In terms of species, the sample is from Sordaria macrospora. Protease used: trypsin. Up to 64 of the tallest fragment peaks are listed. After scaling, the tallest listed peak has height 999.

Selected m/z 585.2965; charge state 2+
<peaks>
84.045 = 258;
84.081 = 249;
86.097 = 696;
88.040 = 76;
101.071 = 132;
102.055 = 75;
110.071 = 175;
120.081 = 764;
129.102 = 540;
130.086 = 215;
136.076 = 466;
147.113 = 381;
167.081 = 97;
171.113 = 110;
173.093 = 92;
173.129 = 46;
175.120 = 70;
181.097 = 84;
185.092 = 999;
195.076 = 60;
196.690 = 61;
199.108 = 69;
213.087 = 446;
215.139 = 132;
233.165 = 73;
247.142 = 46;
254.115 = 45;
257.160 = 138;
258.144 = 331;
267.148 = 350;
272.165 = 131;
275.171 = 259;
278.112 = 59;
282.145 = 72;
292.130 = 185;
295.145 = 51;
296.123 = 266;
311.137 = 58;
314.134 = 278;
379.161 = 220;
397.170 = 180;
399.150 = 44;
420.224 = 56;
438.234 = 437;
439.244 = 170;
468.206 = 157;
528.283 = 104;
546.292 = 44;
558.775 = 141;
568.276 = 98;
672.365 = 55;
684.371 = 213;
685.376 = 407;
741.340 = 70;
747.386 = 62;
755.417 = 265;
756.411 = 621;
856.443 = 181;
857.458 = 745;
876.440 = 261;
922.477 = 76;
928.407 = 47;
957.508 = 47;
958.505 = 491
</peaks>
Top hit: DPTTAVFYQK, near certain, 99%
Molecular formula: C54H80N12O17
Precursor mass error: +1.7 ppm
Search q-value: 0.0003
Source protein: APP protein (app, Q50JB7)
Protein's organism: Sordaria macrospora
Precursor neutral mass: 1168.578 Da
Residues whose order the peaks leave open: D1-P2, T4-A5, V6-F7
Ions assigned:
  147.11 y(1)
  275.17 y(2)
  438.23 y(3)
  684.37 y(5)
  957.51 y(8)
  213.09 b(2)
  314.13 b(3)
  129.10 y(1)-H2O
  130.09 y(1)-NH3
  257.16 y(2)-H2O
  258.14 y(2)-NH3
  420.22 y(3)-H2O
  568.28 y(4)-NH3
  195.08 b(2)-H2O
  296.12 b(3)-H2O
  397.17 b(4)-H2O
  468.21 b(5)-H2O
  88.04 a(1)
  185.09 a(2)
  171.11 int(AV)
  173.09 int(TA)
  181.10 int(PT-H2O)
  199.11 int(PT)
  247.14 int(VF)
  292.13 int(YQ)
  311.14 int(FY)
  84.05 imm Q-NH3
  84.08 imm K-NH3
  101.07 imm Q
  120.08 imm F
  136.08 imm Y